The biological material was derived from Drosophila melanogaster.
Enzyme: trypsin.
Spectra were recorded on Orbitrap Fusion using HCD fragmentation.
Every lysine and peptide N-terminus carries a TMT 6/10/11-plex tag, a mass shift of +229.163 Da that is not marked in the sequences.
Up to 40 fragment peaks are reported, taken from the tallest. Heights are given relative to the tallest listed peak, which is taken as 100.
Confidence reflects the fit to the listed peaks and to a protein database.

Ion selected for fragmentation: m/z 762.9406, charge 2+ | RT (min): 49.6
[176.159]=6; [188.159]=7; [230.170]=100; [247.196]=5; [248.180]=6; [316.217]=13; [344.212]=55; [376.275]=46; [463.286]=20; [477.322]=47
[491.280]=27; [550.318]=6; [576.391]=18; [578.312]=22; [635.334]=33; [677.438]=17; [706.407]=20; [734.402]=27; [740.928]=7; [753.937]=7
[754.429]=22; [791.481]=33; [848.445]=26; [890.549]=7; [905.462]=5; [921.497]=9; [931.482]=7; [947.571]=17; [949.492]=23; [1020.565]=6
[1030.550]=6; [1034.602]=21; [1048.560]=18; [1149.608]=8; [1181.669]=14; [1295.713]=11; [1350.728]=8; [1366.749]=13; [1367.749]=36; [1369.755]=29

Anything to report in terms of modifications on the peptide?
None to report.

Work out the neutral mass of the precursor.
1523.867 Da, from (m/z − 1.00728) × 2.

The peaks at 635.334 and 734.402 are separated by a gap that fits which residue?
Taking the difference yields 99.068, in agreement with valine (V), residue mass 99.068.

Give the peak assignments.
{"376.275": "y1 +K", "477.322": "y2 +T", "576.391": "y3 +V", "677.438": "y4 +T", "791.481": "y5 +N", "890.549": "y6 +V", "947.571": "y7 +G", "1034.602": "y8 +S", "1181.669": "y9 +F", "344.212": "b1 +N", "491.280": "b2 +F", "578.312": "b3 +S", "635.334": "b4 +G", "734.402": "b5 +V", "848.445": "b6 +N", "949.492": "b7 +T", "1048.560": "b8 +V", "1149.608": "b9 +T", "931.482": "b7-H2O", "1030.550": "b8-H2O", "316.217": "a1", "463.286": "a2", "550.318": "a3", "706.407": "a5", "921.497": "a7", "1020.565": "a8", "753.937": "p-H2O++", "754.429": "p-NH3++", "230.170": "whole tag"}

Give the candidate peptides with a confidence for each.
NFSGVNTVTK, confident

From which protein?
Actin-related protein 3 (Arp3, P32392), residues 255 to 264.

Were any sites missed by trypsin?
No.